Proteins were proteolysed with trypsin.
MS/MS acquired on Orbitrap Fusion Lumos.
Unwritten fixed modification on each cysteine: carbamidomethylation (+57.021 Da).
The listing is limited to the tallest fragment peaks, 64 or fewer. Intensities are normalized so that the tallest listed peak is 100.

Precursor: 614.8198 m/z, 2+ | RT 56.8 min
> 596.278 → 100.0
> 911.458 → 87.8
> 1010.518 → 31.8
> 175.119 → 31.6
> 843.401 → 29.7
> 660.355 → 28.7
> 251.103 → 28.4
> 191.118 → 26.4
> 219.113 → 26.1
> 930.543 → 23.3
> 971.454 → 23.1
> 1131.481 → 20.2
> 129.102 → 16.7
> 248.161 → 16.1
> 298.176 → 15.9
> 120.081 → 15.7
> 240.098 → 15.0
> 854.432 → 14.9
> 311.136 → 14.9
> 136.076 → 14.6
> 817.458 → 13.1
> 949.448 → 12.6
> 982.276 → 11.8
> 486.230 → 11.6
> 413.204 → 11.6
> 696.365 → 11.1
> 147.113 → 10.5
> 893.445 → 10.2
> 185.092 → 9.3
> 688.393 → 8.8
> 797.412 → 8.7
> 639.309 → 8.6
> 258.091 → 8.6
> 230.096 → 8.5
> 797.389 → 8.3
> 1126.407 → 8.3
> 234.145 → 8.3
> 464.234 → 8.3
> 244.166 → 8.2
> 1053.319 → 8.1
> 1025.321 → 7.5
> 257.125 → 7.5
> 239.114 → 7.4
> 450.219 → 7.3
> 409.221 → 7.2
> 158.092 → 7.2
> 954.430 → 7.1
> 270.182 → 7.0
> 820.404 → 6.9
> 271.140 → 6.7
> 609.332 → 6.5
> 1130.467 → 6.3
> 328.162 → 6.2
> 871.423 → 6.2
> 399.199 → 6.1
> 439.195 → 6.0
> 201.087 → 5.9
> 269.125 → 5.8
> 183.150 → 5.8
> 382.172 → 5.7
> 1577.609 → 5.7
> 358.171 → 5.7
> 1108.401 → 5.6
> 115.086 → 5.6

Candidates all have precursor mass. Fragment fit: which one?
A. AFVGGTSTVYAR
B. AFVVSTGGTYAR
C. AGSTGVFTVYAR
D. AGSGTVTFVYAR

A

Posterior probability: 0.99
Annotated peaks: 911.458 is y9 | 1010.518 is y10 | 175.119 is y1 | 191.118 is a2 | 219.113 is b2 | 120.081 is Imm-F | 854.432 is y8 | 136.076 is Imm-Y | 696.365 is y6 | 893.445 is y9-H2O | 797.412 is y7 | 409.221 is y3 | 158.092 is y1-NH3 | 820.404 is b9 | 609.332 is y5